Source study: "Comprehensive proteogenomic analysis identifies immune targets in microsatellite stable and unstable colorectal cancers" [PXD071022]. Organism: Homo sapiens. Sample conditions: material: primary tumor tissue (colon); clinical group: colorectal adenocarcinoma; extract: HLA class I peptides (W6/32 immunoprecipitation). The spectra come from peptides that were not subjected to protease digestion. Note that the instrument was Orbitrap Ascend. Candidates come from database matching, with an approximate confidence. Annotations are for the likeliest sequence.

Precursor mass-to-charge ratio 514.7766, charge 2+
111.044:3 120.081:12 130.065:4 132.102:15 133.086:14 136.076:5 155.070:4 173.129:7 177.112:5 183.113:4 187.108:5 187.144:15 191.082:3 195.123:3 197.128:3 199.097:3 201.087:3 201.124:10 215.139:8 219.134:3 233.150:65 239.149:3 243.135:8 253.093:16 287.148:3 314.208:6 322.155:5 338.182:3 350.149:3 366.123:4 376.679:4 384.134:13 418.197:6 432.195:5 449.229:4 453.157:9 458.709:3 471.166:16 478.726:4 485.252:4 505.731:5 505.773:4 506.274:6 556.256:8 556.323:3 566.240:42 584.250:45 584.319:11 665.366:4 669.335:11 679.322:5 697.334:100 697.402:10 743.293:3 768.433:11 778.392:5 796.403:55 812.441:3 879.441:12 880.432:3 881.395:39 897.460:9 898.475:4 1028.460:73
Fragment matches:
* 132.10 = y1
* 173.13 = int SL-CO
* 183.11 = int SL-H2O
* 201.12 = int SL
* 215.14 = y2-H2O
* 233.15 = y2
* 253.09 = b2
* 314.21 = y3-H2O
* 366.12 = b3-H2O
* 384.13 = b3
* 449.23 = b8^2+
* 453.16 = b4-H2O
* 471.17 = b4
* 505.77 = p-H2O^2+
* 556.26 = a5
* 566.24 = b5-H2O
* 584.25 = b5
* 669.34 = a6
* 679.32 = b6-H2O
* 697.33 = b6
* 778.39 = b7-H2O
* 796.40 = b7
* 879.44 = b8-H2O
Candidate: DHMSLIVTI 99%
PTMs: none
Calculated mass: 1027.5372 Da
Matched intensity: 59%
Order not fixed by the main ion series: D1-H2